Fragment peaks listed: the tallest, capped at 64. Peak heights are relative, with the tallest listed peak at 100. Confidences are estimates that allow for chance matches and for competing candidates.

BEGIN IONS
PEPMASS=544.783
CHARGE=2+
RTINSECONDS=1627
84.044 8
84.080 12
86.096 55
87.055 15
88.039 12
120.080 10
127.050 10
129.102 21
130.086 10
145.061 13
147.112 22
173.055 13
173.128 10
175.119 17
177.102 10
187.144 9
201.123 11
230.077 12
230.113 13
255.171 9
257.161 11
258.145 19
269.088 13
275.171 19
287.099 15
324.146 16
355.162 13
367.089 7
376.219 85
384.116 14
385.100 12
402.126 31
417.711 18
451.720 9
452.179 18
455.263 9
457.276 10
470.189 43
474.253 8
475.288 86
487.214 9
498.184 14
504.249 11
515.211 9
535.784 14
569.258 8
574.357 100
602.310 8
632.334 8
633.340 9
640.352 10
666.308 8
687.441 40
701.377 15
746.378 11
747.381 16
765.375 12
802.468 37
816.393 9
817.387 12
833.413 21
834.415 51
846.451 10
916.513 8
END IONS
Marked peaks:
147.112  y(1) +K
275.171  y(2) +Q
376.219  y(3) +T
475.288  y(4) +V
574.357  y(5) +V
687.441  y(6) +L
802.468  y(7) +D
916.513  y(8) +N
173.055  b(2) +DG
287.099  b(3) +N
402.126  b(4) +D
515.211  b(5) +L
129.102  y(1)-H2O
130.086  y(1)-NH3
257.161  y(2)-H2O
258.145  y(2)-NH3
457.276  y(4)-H2O
269.088  b(3)-H2O
384.116  b(4)-H2O
385.100  b(4)-NH3
498.184  b(5)-NH3
88.039  a(1)
145.061  a(2)
487.214  a(5)
173.128  int VT-CO
201.123  int VT
230.077  int ND
230.113  int TQ
84.044  Q-NH3 immonium
84.080  K-NH3 immonium
86.096  L/I immonium
87.055  N immonium
First choice: DGNDLVVTQK
How sure: 99%
Chemical formula: C45H77N13O18
Calculated mass: 1087.5510 Da
Intensity explained: 64%
Cleavages seen: 8 of 9
Order not shown by the fragments: D1-G2

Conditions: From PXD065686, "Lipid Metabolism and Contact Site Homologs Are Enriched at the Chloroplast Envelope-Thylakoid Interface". The sample is from Lathyrus oleraceus. Conditions of this sample: material: chloroplast membrane fraction; extract: sucrose gradient membrane fraction, in-gel tryptic digest. Digestion was done with trypsin. The instrument used was Orbitrap Eclipse.